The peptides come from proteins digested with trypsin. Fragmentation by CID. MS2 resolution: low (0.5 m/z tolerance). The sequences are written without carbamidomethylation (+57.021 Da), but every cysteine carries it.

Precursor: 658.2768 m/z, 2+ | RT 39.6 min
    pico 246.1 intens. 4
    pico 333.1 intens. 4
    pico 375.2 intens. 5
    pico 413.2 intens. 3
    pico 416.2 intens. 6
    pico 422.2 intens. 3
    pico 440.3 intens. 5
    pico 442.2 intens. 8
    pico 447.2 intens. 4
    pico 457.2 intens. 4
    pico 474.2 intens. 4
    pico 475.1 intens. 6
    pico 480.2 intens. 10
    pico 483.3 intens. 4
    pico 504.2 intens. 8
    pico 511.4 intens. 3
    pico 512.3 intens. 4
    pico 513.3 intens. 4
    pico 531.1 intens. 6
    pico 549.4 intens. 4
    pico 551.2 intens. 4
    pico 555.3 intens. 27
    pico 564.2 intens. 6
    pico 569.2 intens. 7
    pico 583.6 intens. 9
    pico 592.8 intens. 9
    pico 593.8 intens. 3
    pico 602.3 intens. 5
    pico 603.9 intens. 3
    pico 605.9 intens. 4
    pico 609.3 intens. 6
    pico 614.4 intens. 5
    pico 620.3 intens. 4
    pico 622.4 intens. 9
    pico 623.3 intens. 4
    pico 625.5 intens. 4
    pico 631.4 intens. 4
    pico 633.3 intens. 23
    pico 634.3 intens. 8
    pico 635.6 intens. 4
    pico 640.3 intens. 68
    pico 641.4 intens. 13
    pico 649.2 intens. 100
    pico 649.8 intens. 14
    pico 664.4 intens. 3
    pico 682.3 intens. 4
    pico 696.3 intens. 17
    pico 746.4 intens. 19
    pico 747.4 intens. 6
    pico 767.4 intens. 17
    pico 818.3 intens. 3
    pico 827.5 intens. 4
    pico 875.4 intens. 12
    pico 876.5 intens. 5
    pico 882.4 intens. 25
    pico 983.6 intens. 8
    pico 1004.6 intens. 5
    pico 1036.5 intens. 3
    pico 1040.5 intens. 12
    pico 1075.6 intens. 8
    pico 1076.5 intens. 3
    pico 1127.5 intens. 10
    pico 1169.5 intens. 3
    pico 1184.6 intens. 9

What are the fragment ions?
y(4) (480.2), y(5) +E (609.3), y(6) +S (696.3), y(7) +A (767.4), y(8) +D (882.4), y(9) +T (983.6), y(10) +G (1040.5), y(11) +S (1127.5), y(12) +G (1184.6), y(12)²⁺ (592.8), b(7) (620.3), b(12) (1169.5), y(11)-H2O²⁺ (555.3), b(5)-H2O (416.2), b(7)-H2O (602.3), b(9)-H2O (818.3), b(11)-H2O (1036.5), p-H2O²⁺ (649.2)

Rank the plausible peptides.
MGSGTDASEFADK - high

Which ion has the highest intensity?
Peak m/z 649.2 -> p-H2O²⁺: the whole peptide after loss of water.